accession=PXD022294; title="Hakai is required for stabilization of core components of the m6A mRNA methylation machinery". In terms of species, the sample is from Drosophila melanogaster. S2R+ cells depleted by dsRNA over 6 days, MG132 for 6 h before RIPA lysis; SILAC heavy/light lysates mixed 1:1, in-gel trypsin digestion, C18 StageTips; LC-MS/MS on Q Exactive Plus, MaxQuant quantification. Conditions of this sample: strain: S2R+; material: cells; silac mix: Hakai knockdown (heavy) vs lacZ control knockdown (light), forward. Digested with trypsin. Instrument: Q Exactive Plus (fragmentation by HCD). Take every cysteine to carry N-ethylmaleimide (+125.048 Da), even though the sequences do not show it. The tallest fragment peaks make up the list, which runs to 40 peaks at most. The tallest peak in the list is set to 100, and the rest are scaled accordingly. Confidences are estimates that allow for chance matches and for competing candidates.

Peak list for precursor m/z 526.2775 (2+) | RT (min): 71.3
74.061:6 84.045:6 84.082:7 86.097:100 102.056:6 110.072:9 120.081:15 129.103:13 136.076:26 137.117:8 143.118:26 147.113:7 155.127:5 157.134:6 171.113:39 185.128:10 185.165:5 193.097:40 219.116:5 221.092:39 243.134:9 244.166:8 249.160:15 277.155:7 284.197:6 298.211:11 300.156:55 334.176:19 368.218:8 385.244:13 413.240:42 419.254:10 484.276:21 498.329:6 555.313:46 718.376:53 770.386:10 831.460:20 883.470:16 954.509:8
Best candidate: GYLYAGELR[Label:13C(6)15N(4)]
Reliability: high
PTMs: a heavy SILAC label on R9; Theoretical neutral mass: 1050.5374 Da; Precursor mass error: +2.9 ppm; Share of listed intensity explained: 63%; Backbone bonds with an ion: 6 of 8
Ions assigned:
74.061 6 n/a
84.045 6 imm. E-H2O
84.082 7 n/a
86.097 100 imm. L/I
102.056 6 imm. E
110.072 9 n/a
120.081 15 n/a
129.103 13 n/a
136.076 26 imm. Y
137.117 8 n/a
143.118 26 n/a
147.113 7 n/a
155.127 5 n/a
157.134 6 n/a
171.113 39 n/a
185.128 10 y1
185.165 5 n/a
193.097 40 a2
219.116 5 n/a
221.092 39 b2
243.134 9 EL internal
244.166 8 n/a
249.160 15 YL-CO internal
277.155 7 YL internal
284.197 6 n/a
298.211 11 y2
300.156 55 GEL internal
334.176 19 b3
368.218 8 n/a
385.244 13 n/a
413.240 42 n/a
419.254 10 n/a
484.276 21 y4
498.329 6 n/a
555.313 46 y5
718.376 53 y6
770.386 10 n/a
831.460 20 y7
883.470 16 n/a
954.509 8 n/a